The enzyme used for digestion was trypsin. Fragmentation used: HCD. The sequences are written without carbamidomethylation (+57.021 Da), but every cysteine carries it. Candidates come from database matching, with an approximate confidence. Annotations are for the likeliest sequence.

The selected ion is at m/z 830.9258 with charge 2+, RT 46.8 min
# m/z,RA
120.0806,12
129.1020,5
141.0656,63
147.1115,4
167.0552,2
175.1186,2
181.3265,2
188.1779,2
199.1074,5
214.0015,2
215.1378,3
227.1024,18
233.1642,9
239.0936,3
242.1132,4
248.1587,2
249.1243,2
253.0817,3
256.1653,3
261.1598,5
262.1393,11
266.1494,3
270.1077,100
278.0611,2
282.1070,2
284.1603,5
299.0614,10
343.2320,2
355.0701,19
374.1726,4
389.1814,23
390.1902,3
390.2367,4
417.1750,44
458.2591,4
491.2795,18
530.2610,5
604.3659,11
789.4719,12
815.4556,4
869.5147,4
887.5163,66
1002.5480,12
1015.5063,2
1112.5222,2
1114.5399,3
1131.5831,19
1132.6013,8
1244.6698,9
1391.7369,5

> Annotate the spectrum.
147.1115 -> y1, 262.1393 -> y2, 390.2367 -> y3, 491.2795 -> y4, 604.3659 -> y5, 887.5163 -> y8, 1002.5480 -> y9, 1131.5831 -> y10, 1244.6698 -> y11, 1391.7369 -> y12, 141.0656 -> b1, 270.1077 -> b2, 417.1750 -> b3, 530.2610 -> b4, 129.1020 -> y1-H2O, 869.5147 -> y8-H2O, 242.1132 -> a2, 389.1814 -> a3, 215.1378 -> int. LT, 233.1642 -> int. FL-CO, 261.1598 -> int. FL, 266.1494 -> int. PSV-H2O, 284.1603 -> int. PSV, 343.2320 -> int. LTK, 458.2591 -> int. LTKD, 120.0806 -> imm. F

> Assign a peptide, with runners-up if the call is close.
[Carbamyl]-PEFLEDPSVLTKDK [high, 99%]

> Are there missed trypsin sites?
The chain stayed uncut after K12, which makes 1.